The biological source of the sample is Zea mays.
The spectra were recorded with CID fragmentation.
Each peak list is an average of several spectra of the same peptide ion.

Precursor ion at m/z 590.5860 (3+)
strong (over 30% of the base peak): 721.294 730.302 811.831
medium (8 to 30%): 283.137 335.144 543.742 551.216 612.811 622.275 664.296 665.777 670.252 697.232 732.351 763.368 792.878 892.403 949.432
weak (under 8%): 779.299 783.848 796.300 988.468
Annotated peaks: a2 (283.137), y2 (335.144), y9++ (543.742), y4 (551.216), y5 (664.296), y11++ (665.777), y12-H2O++ (721.294), y12++ (730.302), y6 (763.368), y13++ (811.831), y7 (892.403), y8 (949.432)
Sequence: FYEDEHGEVISEC(+57.02)R
Match probability: 99%
Molecular formula: C75H108N20O28S; Theoretical neutral mass: 1768.7363 Da; Bonds covered: 10 of 13; Order taken from the database: D4-E5, S11-E12, C13-R14